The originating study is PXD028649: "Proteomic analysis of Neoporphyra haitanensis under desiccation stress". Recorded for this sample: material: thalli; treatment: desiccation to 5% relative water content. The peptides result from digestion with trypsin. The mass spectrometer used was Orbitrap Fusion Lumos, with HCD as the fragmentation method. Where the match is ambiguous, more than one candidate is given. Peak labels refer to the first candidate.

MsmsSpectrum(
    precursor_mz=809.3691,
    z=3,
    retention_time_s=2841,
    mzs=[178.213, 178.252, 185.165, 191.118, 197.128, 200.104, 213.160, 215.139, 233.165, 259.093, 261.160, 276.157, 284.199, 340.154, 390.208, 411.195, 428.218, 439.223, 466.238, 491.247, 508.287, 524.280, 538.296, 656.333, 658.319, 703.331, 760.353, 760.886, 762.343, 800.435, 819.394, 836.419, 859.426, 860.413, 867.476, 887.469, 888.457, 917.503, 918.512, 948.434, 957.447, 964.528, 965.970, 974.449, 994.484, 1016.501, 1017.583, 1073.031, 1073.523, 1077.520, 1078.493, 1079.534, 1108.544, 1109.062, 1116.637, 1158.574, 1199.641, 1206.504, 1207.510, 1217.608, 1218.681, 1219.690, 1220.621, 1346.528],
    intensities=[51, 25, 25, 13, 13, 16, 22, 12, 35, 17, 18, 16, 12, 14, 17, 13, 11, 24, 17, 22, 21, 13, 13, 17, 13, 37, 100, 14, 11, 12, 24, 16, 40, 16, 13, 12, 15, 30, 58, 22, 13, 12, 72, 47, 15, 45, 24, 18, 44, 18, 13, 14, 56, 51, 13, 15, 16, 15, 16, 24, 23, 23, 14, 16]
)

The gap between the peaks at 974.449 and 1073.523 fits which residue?
The spacing of 99.074 matches valine (V), whose residue mass is 99.068.

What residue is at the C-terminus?
K = lysine.

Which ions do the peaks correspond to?
276.16 is y2, 340.15 is b3-17, 411.20 is b4-17, 428.22 is b4, 491.25 is y4, 524.28 is b5-17, 656.33 is b6, 703.33 is y6, 760.35 is y7, 819.39 is b7, 859.43 is y8, 948.43 is b8, 974.45 is y9, 1073.52 is y10, 1206.50 is b10, 1207.51 is b10 M+1

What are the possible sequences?
QVEAIDYEEEFVDVGPDSQEK [0.99]

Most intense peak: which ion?
Peak m/z 760.353 -> y7: the last 7 residues (GPDSQEK), charge 1+.

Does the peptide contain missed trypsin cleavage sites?
Missed sites: 0.

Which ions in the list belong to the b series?
b4, b6, b7, b8 and b10.

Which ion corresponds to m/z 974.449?
Peak m/z 974.449 -> y9: the last 9 residues (DVGPDSQEK), charge 1+.